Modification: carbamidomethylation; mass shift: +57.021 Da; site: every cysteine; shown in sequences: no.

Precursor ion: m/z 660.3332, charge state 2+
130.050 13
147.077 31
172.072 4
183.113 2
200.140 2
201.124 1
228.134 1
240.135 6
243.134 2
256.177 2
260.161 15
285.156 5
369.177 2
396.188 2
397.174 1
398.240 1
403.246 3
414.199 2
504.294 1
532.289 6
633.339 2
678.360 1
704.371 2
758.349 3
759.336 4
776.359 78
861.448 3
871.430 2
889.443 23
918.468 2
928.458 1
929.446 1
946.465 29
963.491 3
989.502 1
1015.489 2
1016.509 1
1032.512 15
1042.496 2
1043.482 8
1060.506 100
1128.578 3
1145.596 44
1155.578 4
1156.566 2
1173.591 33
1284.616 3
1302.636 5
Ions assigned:
ion	m/z
y1	147.077
y2	260.161
b2	256.177
b3	403.246
b4	532.289
b6	776.359
b7	889.443
b8	946.465
b9	1060.506
b10	1173.591
y1-NH3	130.050
y2-NH3	243.134
y4-NH3	414.199
b6-H2O	758.349
b6-NH3	759.336
b7-H2O	871.430
b8-H2O	928.458
b8-NH3	929.446
b9-H2O	1042.496
b9-NH3	1043.482
b10-H2O	1155.578
b10-NH3	1156.566
a4	504.294
a7	861.448
a8	918.468
a9	1032.512
a10	1145.596
internal-GN	172.072
internal-NL-CO	200.140
internal-NL	228.134
internal-IGN	285.156
internal-IGNL	398.240
Sequence: RVFEEDIGNLQ, 99%
Monoisotopic mass: 1318.6517 Da
Mass error: +0.1 ppm
Precursor neutral mass: 1318.652 Da
Residues the ladder does not order: R1-V2, E5-D6

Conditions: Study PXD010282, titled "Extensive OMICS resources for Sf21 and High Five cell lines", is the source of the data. The study covers Spodoptera frugiperda and Trichoplusia ni. Recorded for this sample: strain: High Five; material: cells; extract: tryptic peptides, high pH reversed-phase prefractionated; method: MaxQuant Andromeda peak list, HCD FTMS. Enzyme used for proteolysis: trypsin. Processing: isotope clusters collapsed and converted to charge 1; other peaks left as measured.